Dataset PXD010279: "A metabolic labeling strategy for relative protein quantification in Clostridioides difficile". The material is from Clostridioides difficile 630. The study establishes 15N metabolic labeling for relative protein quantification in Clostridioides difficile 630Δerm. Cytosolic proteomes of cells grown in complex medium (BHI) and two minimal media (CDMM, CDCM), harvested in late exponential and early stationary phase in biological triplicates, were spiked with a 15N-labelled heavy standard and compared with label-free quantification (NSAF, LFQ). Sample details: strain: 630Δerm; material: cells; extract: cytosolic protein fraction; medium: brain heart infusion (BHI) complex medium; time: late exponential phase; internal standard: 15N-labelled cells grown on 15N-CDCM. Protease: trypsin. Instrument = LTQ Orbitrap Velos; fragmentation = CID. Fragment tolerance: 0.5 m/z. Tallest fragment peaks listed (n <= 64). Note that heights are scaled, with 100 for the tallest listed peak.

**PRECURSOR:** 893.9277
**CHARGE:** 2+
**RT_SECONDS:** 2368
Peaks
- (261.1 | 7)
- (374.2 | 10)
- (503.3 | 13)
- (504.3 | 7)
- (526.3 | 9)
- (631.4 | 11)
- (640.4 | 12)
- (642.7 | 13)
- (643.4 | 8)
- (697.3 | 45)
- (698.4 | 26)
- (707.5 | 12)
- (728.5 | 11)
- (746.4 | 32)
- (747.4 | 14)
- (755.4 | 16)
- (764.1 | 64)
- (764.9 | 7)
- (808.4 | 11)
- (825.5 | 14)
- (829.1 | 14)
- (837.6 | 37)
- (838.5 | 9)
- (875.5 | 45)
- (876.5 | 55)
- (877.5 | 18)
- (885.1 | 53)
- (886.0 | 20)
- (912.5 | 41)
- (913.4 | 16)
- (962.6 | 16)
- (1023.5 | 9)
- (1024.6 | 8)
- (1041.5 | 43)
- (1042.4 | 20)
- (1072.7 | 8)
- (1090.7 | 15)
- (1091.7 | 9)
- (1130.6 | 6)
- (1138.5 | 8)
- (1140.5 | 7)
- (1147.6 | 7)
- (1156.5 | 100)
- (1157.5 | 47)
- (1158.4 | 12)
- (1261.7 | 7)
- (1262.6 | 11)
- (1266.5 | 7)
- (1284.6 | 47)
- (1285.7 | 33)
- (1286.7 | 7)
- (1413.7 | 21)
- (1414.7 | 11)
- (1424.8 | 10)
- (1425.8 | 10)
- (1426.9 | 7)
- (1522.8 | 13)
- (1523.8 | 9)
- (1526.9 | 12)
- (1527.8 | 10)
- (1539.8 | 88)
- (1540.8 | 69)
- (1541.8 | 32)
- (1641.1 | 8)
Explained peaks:
y4: 526.3
y5: 640.4
y6: 697.3
y7: 825.5
y8: 912.5
y9: 1041.5
y10: 1156.5
y11: 1284.6
y12: 1413.7
y12 2+: 707.5
y13: 1526.9
y13 2+: 764.1
y14 2+: 837.6
b2: 261.1
b3: 374.2
b4: 503.3
b5: 631.4
b6: 746.4
b7: 875.5
b8: 962.6
b9: 1090.7
b10: 1147.6
b11: 1261.7
b12: 1424.8
b13: 1539.8
y7-NH3: 808.4
y9-H2O: 1023.5
y10-H2O: 1138.5
y11-H2O: 1266.5
b6-H2O: 728.5
b9-H2O: 1072.7
b10-NH3: 1130.6
b13-NH3: 1522.8
prec-H2O 2+: 885.1
y6 13C: 698.4
b6 13C: 747.4
y8 13C: 913.4
y9 13C: 1042.4
b9 13C: 1091.7
y10 13C: 1157.5
y11 13C: 1285.7
y12 13C: 1414.7
b12 13C: 1425.8
b13-NH3 13C: 1523.8
y13 13C: 1527.8
b13 13C: 1540.8
Putative peptide: IFLEKDESQGNYDTK [0.99]
PTMs: none
Calculated mass: 1785.8421 Da
Mass error: -0.7 ppm
Share of listed intensity explained: 81%
Bonds covered: 13 of 14
Source protein: serine-type D-Ala-D-Ala carboxypeptidase (dacF1, Q182I4)
Residues the ladder does not order: T14-K15